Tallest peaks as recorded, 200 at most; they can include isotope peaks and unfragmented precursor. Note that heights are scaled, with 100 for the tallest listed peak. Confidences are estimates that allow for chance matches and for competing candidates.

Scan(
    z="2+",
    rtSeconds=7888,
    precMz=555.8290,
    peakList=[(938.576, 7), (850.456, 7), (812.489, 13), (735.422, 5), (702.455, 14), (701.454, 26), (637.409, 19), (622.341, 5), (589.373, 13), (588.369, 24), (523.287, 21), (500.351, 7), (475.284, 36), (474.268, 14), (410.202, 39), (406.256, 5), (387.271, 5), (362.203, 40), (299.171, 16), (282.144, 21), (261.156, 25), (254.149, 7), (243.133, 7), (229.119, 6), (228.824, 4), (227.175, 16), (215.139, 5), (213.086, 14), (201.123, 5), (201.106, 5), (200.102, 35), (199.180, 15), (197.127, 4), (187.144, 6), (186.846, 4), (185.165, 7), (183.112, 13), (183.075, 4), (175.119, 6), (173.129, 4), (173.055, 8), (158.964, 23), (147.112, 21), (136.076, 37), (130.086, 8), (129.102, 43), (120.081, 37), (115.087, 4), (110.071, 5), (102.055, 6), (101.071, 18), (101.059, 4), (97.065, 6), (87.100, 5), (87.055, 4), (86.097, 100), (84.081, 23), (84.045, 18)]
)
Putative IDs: {"[-17.0265]-QVAQLLLTNK": "firm, 99%"}
Chemical formula: C50H87N13O15 | Precursor error: -0.9 ppm | Share of listed intensity explained: 71% | Cleavages seen: 7 of 9 | Protein match: Vacuolar protein sorting-associated protein IST1 (IST1, P53843) | Residues: 40-49 | Taxon: Saccharomyces cerevisiae | Measured neutral mass: 1109.643 Da | Stretches of unproven order: Q1-A3
Fragment annotation: imm L/I (86.097) | y1-18 (129.102) | y3 (362.203) | b4 (410.202) | y4 (475.284) | AQ internal (200.102) | y6 (701.454) | y2 (261.156) | y5 (588.369) | imm K-17 (84.081) | b5 (523.287) | b3 (282.144) | y1 (147.112) | imm Q (101.071) | a1 (84.045) | LL internal (227.175) | VAQ internal (299.171) | LL-28 internal (199.180) | y6 M+1 (702.455) | y5 M+1 (589.373) | a2 (183.112) | y7-17 (812.489) | y1-17 (130.086) | a3 (254.149) | LT-28 internal (187.144) | LT internal (215.139) | AQ internal M+1 (201.106) | y7-18^2 (406.256) | imm L/I M+1 (87.100) | LT-18 internal (197.127) | imm N (87.055)

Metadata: Sample: Saccharomyces cerevisiae. The sample: material: whole cell lysate, affinity pulldown eluate; medium: YPD; time: mid-exponential phase. Cleaved with trypsin. Instrument for these spectra: Q Exactive.